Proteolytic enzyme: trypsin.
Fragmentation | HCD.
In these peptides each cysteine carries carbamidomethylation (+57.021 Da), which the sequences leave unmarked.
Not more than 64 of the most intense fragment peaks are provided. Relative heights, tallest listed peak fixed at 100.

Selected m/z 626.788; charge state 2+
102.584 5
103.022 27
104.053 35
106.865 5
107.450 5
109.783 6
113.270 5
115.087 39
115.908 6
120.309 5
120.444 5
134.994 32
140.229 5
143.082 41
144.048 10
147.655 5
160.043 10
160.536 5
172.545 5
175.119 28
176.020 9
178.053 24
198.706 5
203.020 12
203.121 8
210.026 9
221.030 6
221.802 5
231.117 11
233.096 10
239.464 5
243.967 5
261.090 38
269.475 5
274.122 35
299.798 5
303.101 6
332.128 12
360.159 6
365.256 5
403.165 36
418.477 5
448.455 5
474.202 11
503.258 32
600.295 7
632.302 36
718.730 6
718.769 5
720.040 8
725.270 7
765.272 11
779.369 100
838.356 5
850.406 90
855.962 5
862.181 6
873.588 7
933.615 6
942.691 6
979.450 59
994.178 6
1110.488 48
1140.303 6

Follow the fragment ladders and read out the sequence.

The precursor has m/z 626.788 and charge 2+, which gives a neutral mass of 1251.561 Da.

In the y series, reading runs from the C-terminus and begins at water plus a proton (19.018):
y1 175.119: +156.101 = R
y? 503.258: +328.139 = a gap, left open
y? 632.302: +129.044 = E
y? 779.369: +147.067 = F
y? 850.406: +71.037 = A
y? 979.450: +129.044 = E
y? 1110.488: +131.038 = M
Last y -> MH+ (whole peptide): 142.08 = perhaps A + A

From a start of one proton (1.007), the b ions read from the N-terminal end:
b? 143.082: +142.075 = perhaps A + A
b? 274.122: +131.040 = M
b? 403.165: +129.043 = E
b? 474.202: +71.037 = A

The steps fix <142.075>MEAFE<328.139>R, where a mass stands for residues that they leave open.

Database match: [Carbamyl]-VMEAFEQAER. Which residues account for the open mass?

The gap of 142.075 is [Carbamyl]-V, calculated 142.074.
The gap of 328.139 is QAE, calculated 328.138.
Peptide mass: 1251.555 Da (calculated).

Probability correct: 0.99
Labelled peaks:
m/z 175.119: y1
m/z 503.258: y4
m/z 632.302: y5
m/z 779.369: y6
m/z 850.406: y7
m/z 979.450: y8
m/z 1110.488: y9
m/z 143.082: b1
m/z 274.122: b2
m/z 403.165: b3
m/z 474.202: b4
m/z 115.087: a1
m/z 233.096: int ME-CO
m/z 261.090: int ME
m/z 332.128: int MEA
m/z 104.053: Imm-M